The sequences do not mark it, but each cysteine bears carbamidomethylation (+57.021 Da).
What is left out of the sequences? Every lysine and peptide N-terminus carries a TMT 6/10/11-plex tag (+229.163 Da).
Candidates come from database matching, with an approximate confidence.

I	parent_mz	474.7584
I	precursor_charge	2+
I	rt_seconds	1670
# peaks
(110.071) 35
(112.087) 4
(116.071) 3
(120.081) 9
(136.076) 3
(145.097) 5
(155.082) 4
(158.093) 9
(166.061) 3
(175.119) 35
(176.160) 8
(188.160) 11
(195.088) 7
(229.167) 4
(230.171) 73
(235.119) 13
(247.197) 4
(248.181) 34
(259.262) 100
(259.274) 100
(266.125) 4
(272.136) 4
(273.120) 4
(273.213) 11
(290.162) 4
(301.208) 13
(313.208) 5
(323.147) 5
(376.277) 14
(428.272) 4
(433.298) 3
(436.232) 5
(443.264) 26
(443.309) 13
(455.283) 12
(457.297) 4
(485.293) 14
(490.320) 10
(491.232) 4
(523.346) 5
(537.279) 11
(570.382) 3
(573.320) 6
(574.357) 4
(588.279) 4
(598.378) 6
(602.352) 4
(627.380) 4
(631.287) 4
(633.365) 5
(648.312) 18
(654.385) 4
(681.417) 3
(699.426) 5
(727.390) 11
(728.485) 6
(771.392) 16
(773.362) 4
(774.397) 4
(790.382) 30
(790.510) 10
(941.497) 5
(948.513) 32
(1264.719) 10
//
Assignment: APGFGDR [90%]
Mods: only the fixed ones
Elemental formula: C39[13C]4H66N11[15N]O12
Precursor error: -0.6 ppm
Explained intensity: 29%
Bond coverage: 4 of 6
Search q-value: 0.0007
Measured neutral mass: 947.502 Da
Ions assigned: Imm-R-17 (112.087), Imm-F (120.081), y1-17 (158.093), y1 (175.119), intact tag (230.171), y2-18 (272.136), y2-17 (273.120), a1 (273.213), b1 (301.208), b3 (455.283), a4 (574.357), b4 (602.352), y6-17 (631.287), y6 (648.312), b6 (774.397), prec (948.513)

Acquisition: Organism of origin: Bacillus subtilis PY79. Conditions of this sample: strain: PY79; material: mature spores; extract: high pH reversed-phase peptide fraction; fraction: 6. Protease: trypsin. MS instrument: Orbitrap Fusion.